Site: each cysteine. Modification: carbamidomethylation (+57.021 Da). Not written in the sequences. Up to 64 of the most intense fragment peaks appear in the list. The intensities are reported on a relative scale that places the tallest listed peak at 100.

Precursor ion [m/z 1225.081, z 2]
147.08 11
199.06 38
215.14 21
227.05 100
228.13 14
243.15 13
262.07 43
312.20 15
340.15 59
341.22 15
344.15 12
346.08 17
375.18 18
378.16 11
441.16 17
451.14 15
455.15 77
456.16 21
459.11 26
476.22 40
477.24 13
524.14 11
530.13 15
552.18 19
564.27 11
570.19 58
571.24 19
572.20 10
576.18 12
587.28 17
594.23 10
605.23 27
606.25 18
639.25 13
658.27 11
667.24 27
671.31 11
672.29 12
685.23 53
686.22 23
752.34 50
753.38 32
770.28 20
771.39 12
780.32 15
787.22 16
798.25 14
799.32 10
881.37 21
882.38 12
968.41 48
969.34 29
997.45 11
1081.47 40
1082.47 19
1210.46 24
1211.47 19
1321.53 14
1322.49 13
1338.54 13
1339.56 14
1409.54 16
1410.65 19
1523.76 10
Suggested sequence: ELPELDDDLAQEISEFETIDK - 0.99
Modifications: none; Elemental formula: C106H165N23O43; Share of listed intensity explained: 48%; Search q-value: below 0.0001; Organism: Trichodesmium erythraeum; Measured neutral mass: 2448.147 Da
Peak labels: 147.08 y(1), 262.07 y(2), 375.18 y(3), 476.22 y(4), 605.23 y(5), 752.34 y(6), 881.37 y(7), 968.41 y(8), 1081.47 y(9), 1210.46 y(10), 1338.54 y(11), 1409.54 y(12), 243.15 b(2), 340.15 b(3), 459.11 y(4)-17, 587.28 y(5)-18, 1321.53 y(11)-17, 451.14 b(4)-18, 564.27 b(5)-18, 215.14 a(2), 312.20 a(3), 441.16 a(4), 477.24 y(4)+i, 753.38 y(6)+i, 882.38 y(7)+i, 969.34 y(8)+i, 1082.47 y(9)+i, 1211.47 y(10)+i, 1322.49 y(11)-17+i

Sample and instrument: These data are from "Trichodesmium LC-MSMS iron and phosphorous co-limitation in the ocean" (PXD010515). Derived from Trichodesmium erythraeum IMS101. Recorded for this sample: strain: IMS101. The peptides come from proteins digested with trypsin. What were the spectra measured on? Orbitrap Fusion. Fragment tolerance: 0.5 m/z.